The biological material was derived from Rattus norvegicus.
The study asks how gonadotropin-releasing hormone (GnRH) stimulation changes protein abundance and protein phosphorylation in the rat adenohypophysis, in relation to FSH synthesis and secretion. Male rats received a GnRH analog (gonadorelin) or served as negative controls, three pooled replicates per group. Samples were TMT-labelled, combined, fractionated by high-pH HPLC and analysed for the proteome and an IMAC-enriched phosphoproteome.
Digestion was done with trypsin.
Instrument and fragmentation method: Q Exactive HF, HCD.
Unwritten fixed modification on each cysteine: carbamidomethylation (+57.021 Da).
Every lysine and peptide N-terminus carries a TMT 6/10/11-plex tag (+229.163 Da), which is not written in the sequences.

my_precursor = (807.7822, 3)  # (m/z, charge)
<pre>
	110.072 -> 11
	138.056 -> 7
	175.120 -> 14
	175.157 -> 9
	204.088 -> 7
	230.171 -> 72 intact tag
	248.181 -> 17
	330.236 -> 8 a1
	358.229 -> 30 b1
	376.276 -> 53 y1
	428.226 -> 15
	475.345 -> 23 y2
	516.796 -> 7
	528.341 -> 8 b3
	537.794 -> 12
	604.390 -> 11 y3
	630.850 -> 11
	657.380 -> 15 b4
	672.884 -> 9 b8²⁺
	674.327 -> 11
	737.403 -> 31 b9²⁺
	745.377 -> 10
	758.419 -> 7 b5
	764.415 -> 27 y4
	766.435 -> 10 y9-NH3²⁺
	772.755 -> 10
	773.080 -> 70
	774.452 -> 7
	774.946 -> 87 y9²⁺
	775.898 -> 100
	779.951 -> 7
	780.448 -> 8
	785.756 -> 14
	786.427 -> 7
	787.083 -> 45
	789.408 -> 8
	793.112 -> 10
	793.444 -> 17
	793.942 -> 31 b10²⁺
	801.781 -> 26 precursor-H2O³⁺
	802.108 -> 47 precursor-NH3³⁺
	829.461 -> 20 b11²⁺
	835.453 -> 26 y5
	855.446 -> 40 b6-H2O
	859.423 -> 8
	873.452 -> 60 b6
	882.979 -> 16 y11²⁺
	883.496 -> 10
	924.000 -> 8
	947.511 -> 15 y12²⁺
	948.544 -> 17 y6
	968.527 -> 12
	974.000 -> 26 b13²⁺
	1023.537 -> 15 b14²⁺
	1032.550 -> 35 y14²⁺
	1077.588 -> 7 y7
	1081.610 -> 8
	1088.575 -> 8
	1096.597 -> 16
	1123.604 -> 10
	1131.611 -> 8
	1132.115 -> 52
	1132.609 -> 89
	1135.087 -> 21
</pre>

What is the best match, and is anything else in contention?
QGLETDNKELACEVK
Match probability: 0.99
Other candidates: none